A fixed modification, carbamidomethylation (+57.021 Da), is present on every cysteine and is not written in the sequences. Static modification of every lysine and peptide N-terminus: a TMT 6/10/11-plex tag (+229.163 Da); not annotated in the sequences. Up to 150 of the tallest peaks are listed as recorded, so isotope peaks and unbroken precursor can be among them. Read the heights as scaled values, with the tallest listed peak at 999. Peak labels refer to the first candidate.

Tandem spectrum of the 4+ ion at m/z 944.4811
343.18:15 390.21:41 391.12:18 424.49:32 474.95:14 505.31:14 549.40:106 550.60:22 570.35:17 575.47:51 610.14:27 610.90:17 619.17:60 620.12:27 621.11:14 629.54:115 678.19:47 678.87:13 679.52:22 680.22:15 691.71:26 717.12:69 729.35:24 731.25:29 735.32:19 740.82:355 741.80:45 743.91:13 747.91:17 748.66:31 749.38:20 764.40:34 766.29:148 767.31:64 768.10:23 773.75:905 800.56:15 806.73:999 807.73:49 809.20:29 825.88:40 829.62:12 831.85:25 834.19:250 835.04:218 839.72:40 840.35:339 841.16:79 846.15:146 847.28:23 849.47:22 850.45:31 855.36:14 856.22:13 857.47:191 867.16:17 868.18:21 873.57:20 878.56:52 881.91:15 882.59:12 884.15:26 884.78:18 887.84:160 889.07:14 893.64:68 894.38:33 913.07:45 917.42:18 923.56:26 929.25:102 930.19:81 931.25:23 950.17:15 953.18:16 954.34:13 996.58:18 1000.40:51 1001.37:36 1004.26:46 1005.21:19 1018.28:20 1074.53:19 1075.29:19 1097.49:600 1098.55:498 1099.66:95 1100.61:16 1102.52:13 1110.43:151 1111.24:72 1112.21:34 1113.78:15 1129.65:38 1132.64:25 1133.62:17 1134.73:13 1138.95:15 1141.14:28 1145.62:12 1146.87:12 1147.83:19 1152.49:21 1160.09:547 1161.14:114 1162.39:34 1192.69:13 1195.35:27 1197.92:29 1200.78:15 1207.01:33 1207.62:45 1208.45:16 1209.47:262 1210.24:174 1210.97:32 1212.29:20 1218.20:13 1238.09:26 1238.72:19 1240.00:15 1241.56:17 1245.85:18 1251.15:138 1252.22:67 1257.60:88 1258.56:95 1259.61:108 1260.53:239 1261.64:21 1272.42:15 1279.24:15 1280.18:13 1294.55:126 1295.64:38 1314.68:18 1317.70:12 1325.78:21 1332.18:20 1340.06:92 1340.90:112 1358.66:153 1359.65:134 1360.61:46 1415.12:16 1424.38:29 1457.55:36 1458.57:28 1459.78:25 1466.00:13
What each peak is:
| m/z | ion |
|---|---|
| 390.21 | y3 |
| 619.17 | y5 |
| 766.29 | y6 |
| 929.25 | y7 |
| 1000.40 | y8 |
| 1097.49 | y9 |
| 549.40 | y9^2 |
| 1257.60 | y10 |
| 629.54 | y10^2 |
| 1358.66 | y11 |
| 1457.55 | y12 |
| 1110.43 | b16^2 |
| 740.82 | b16^3 |
| 1160.09 | b17^2 |
| 773.75 | b17^3 |
| 1209.47 | b18^2 |
| 806.73 | b18^3 |
| 1259.61 | b19^2 |
| 840.35 | b19^3 |
| 1340.06 | b20^2 |
| 1251.15 | b19-17^2 or b19-18^2 |
| 620.12 | y5+i |
| 767.31 | y6+i |
| 1001.37 | y8+i |
| 1098.55 | y9+i |
| 1359.65 | y11+i |
| 1458.57 | y12+i |
Best hit: MKETAEAYLGRPVENAVVTCPAYFNDSQR
ID confidence: 0.99
Alternatives: nothing close
PTMs: only the fixed ones
Formula: C159[13C]8H262N42[15N]2O51S2
Calculated monoisotopic mass: 3773.8911 Da
Precursor error: +1.1 ppm
Intensity explained: 56%
Cleavages seen: 10 of 28
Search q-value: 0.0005
Neutral mass: 3773.895 Da

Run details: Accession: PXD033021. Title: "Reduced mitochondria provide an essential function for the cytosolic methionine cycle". This sample is of Paratrimastix pyriformis origin. Recorded for this sample: material: cells; tmt channels: differential centrifugation subcellular fractions (LOPIT). Peptides were generated by digestion with trypsin. Instrument used: Orbitrap Fusion. Fragmentation used: CID. Fragments were measured at unit resolution, so match them within 0.5 m/z.